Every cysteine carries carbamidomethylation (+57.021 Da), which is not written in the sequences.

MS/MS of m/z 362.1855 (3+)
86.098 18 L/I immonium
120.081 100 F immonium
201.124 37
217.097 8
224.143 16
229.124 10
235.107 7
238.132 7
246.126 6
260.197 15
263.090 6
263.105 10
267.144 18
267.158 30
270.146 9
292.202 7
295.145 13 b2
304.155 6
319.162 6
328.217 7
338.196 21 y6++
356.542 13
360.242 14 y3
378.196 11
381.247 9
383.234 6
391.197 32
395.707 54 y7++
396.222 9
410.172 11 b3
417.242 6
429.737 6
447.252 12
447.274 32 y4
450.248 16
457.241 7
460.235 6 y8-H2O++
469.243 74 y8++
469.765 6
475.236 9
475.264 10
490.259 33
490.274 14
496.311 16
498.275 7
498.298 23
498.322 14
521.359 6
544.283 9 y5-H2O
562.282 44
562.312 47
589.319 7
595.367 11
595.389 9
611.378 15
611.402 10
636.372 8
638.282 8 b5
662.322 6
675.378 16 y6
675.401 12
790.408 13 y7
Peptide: FFDIDSGRK (near certain, 98%)
Modifications: none
Explained intensity: 38%
Cleavages seen: 5 of 8
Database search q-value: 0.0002
Protein match: Plasma membrane calcium-transporting ATPase 4 (ATP2B4, P23634)
Position in protein: 941-949
Neutral mass: 1083.535 Da
Residues whose order the peaks leave open: I4-D5, G7-K9

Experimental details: The sample was obtained from Homo sapiens. The digestion used trypsin. Analysis was carried out on TripleTOF 5600.